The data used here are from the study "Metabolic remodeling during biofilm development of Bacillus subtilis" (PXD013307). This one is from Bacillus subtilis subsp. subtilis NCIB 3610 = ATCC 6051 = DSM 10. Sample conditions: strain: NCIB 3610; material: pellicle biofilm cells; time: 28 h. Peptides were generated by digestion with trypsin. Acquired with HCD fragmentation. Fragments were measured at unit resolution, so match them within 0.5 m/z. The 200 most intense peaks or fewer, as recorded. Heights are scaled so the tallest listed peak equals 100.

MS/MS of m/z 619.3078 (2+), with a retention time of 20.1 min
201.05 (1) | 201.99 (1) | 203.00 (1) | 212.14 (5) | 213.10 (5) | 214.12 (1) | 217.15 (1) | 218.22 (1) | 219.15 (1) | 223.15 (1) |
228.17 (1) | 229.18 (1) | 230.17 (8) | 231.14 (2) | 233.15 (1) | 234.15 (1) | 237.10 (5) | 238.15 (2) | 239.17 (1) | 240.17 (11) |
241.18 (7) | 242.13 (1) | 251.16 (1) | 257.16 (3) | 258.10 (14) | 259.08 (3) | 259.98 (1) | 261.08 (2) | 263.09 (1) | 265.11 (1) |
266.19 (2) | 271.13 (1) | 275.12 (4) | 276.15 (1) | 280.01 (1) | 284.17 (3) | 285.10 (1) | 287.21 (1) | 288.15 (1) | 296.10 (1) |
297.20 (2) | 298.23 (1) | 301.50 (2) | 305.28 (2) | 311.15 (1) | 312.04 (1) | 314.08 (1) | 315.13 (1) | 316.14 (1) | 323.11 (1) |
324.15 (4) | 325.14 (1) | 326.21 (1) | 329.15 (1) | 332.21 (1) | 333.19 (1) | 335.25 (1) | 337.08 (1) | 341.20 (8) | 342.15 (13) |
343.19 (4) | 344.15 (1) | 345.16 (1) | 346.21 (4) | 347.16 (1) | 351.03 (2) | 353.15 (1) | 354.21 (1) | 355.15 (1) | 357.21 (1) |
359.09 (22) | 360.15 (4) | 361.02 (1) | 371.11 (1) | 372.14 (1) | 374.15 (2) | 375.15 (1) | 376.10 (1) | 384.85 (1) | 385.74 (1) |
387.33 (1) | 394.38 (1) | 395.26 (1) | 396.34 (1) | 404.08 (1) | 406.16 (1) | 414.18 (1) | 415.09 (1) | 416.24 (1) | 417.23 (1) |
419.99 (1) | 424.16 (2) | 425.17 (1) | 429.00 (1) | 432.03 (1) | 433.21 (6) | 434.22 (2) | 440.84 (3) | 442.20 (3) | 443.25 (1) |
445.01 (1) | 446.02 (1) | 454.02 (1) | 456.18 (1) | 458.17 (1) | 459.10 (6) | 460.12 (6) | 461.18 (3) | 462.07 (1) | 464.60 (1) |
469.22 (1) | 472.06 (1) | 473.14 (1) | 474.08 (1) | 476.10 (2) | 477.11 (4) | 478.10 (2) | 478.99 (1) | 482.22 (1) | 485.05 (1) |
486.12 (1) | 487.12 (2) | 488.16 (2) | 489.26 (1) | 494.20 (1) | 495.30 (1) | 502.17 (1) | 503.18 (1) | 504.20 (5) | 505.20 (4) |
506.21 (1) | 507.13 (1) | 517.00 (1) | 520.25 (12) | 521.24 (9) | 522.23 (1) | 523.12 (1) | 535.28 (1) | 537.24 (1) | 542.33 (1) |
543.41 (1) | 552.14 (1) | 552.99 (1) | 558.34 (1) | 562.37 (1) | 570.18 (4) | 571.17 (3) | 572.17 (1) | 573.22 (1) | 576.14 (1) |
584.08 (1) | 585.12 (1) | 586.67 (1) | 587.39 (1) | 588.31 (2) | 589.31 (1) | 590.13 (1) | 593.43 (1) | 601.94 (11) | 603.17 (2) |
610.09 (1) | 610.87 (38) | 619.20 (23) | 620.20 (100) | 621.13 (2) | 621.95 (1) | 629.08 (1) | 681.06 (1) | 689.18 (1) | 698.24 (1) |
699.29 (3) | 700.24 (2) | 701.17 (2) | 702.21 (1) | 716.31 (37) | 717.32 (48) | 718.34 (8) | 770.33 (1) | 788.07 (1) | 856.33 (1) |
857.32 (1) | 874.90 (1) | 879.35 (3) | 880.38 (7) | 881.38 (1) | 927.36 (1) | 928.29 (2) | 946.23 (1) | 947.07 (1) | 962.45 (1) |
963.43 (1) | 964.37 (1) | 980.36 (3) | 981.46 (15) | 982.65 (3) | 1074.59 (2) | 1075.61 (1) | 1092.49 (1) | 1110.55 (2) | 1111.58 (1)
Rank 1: QETYPVSSAQK (near certain)
Modified residues: none
Matched intensity: 27%
Bond coverage: 7 of 10
Stretches of unproven order: Q1-E2, P5-V6, Q10-K11
Fragment assignments: 230.17 is a2, 240.17 is b2-18, 257.16 is y2-18, 258.10 is b2, 275.12 is y2, 341.20 is b3-18, 342.15 is b3-17, 346.21 is y3, 359.09 is b3, 360.15 is b3 iso1, 433.21 is y4, 434.22 is y4 iso1, 503.18 is y5-17, 504.20 is b4-18, 520.25 is y5, 699.29 is y7-17, 716.31 is y7, 718.34 is b6, 879.35 is y8, 980.36 is y9, 1092.49 is y10-17